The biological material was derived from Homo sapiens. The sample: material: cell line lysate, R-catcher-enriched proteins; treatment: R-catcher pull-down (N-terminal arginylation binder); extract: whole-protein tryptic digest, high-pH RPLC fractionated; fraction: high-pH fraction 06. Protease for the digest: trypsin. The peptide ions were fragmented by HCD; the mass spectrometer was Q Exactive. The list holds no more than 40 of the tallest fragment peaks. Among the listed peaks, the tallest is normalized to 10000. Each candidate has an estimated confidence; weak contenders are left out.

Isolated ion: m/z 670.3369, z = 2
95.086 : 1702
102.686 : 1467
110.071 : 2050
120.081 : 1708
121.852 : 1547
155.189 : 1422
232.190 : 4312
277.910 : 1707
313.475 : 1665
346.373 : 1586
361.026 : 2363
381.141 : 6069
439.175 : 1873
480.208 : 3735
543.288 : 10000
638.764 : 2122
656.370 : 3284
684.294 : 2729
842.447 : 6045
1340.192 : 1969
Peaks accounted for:
m/z 543.288: y5
m/z 656.370: y6 +I
m/z 842.447: y7 +W
m/z 684.294: b6
m/z 381.141: b4-H2O
m/z 480.208: b5-H2O
Candidates, best first:
* (-17.03)-QDATVWIPSPSR (90%)
Chemical formula: C60H90N16O19
Mass error: +1.8 ppm
Backbone bonds with an ion: 3 of 11
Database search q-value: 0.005
Source protein: Pleckstrin homology domain-containing family A member 6 (PLEKHA6, Q9Y2H5)
Position in protein: 418-429
Organism: Homo sapiens
Neutral mass: 1338.659 Da